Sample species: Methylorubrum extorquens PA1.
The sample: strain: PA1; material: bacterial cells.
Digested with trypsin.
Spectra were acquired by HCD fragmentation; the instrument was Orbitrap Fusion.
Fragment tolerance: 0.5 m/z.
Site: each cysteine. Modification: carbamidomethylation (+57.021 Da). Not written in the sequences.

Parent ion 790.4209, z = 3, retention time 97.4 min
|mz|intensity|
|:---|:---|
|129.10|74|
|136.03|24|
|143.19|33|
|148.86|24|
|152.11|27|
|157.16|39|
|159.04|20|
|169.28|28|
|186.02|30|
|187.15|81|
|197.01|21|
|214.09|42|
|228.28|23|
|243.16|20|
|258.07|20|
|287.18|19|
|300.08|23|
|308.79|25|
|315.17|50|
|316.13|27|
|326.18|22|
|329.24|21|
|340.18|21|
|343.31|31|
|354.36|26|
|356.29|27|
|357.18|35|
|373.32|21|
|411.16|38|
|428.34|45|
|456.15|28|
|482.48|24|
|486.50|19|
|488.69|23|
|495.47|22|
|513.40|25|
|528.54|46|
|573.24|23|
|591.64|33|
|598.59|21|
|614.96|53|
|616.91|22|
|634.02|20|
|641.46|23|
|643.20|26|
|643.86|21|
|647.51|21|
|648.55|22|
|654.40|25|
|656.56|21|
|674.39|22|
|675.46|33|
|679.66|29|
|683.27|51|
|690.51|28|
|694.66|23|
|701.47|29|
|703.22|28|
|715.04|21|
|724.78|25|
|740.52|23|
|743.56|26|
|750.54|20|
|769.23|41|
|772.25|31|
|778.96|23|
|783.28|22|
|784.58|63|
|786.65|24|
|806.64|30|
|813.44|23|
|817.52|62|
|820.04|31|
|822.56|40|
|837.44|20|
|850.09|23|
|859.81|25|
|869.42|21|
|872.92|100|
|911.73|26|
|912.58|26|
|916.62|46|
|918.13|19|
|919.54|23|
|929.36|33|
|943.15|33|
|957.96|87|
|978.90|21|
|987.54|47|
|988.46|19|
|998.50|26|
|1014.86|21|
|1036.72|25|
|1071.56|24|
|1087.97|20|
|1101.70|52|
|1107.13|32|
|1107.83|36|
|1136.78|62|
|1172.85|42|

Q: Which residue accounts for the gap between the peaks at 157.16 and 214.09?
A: Gap 56.93: glycine (G), residue mass 57.02.

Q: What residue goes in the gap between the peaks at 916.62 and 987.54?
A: The match is alanine (A): gap 70.92, residue mass 71.04.

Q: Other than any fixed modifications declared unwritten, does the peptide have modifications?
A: No modification to report.

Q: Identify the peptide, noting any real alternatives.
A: GVGEIGITGTAGAIANAVYHATGIR (confidence 99%)

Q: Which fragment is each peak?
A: 129.10 -> a2, 136.03 -> imm. Y, 157.16 -> b2, 214.09 -> b3, 343.31 -> b4, 513.40 -> b6, 654.40 -> y6, 817.52 -> y7, 872.92 -> y18^2, 916.62 -> y8, 929.36 -> y19^2, 957.96 -> y20^2, 987.54 -> y9, 988.46 -> y9 isotope, 1101.70 -> y10, 1107.13 -> y23^2, 1172.85 -> y11

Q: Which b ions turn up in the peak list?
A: b2, b3, b4 and b6.

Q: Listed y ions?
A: y6, y7, y8, y9, y10, y11, y18, y19, y20 and y23.

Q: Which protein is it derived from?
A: Xanthine dehydrogenase family protein molybdopterin-binding subunit (KEC54_15770, A0AAX3W970), residues 710 to 734 (shared; other genes: 2).